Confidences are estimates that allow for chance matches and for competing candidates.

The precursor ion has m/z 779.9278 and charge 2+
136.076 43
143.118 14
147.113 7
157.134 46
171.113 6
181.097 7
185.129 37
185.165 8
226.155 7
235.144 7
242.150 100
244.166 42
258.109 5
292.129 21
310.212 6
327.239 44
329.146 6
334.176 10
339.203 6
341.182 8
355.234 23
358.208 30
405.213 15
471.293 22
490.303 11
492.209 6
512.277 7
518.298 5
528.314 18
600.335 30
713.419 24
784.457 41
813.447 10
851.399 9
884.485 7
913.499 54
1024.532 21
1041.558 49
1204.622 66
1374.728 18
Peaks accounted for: 147.11 y1 +K, 244.17 y2 +P, 358.21 y3 +N, 471.29 y4 +L, 600.34 y5 +E, 713.42 y6 +I, 784.46 y7 +A, 913.50 y8 +E, 1041.56 y9 +Q, 1204.62 y10 +Y, 1374.73 y12 +GL, 185.13 b2 +AL, 242.15 b3 +G, 355.23 b4 +L, 518.30 b5 +Y, 226.16 y2-H2O, 341.18 y3-NH3, 1024.53 y9-NH3, 512.28 y9-H2O²⁺, 157.13 a2, 327.24 a4, 490.30 a5, 143.12 internal LG-CO, 171.11 internal LG, 258.11 internal QE, 292.13 internal YQ, 329.15 internal QEA, 334.18 internal GLY, 405.21 internal LYQ, 492.21 internal YQEA, 136.08 imm. Y
Peptide matches:
* ALGLYQEAIELNPK: 99%
Theoretical neutral mass: 1557.8403 Da; Precursor error: +0.5 ppm; Explained intensity: 91%; Backbone bonds with an ion: 12 of 13; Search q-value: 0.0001; Protein: Photosystem I assembly protein Ycf3 (ycf3, P74063); Organism: Synechocystis sp.; Precursor neutral mass: 1557.841 Da; Stretches of unproven order: A1-L2

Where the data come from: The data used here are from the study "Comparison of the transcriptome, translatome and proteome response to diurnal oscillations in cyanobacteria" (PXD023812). Organism(s): Synechocystis sp. PCC 6803 substr. GT-I. Sample details: strain: PCC 6803 substrain GT-I; material: cells; medium: BG-11; setting: turbidostat photobioreactor, artificial day-night light regime, 7% CO2. Digestion protease: trypsin. Setup: Q Exactive HF, HCD.